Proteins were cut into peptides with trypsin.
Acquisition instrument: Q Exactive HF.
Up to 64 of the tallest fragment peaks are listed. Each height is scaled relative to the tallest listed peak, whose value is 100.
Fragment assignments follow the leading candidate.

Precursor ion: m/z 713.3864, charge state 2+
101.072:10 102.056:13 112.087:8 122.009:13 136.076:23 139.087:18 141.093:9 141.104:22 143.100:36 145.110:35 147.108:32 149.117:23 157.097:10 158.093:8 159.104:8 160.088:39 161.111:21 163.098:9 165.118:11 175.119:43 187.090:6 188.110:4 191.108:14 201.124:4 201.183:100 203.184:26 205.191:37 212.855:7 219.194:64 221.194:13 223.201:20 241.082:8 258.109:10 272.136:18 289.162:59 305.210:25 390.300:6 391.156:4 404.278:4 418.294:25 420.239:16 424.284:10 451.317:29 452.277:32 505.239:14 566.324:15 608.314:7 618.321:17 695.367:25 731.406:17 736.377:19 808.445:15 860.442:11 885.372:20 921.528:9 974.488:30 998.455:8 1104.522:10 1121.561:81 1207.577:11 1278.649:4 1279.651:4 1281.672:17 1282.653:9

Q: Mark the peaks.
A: 175.119 y1 | 289.162 y2 | 505.239 y4 | 618.321 y5 | 731.406 y6 | 860.442 y7 | 974.488 y8 | 452.277 b1 | 566.324 b2 | 695.367 b3 | 808.445 b4 | 921.528 b5 | 158.093 y1-NH3 | 272.136 y2-NH3 | 424.284 a1 | 102.056 immonium E | 112.087 immonium R-NH3 | 305.210 cleaved tag

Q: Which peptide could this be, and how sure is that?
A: (+304.21)-FNEILSENR
Confidence: 99%

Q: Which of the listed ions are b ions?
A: b1, b2, b3, b4 and b5.

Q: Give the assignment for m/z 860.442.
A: m/z 860.442 = y7; the last 7 residues (EILSENR), charge 1+.